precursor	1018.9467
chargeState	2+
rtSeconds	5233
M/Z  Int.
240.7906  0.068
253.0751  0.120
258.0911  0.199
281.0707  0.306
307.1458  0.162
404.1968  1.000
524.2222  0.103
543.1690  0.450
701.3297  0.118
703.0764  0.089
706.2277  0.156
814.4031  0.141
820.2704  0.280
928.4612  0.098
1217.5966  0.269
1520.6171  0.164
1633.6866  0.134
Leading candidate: C(+39.99)HFDYNPFNDNLIPC(+57.02)K
Posterior probability: 0.40
Neutral mass: 2035.879 Da
Fragment assignments: 253.0751 (a2), 258.0911 (int. PC(+57.02)), 281.0707 (b2), 307.1458 (y2), 404.1968 (y3), 543.1690 (b4), 701.3297 (int. PFNDNL), 706.2277 (b5), 820.2704 (b6), 1217.5966 (y10), 1520.6171 (b12), 1633.6866 (b13)

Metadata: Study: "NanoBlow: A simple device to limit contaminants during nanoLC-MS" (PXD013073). Sample: Mus musculus. Proteins were digested with trypsin. Data were collected with HCD fragmentation on Q Exactive.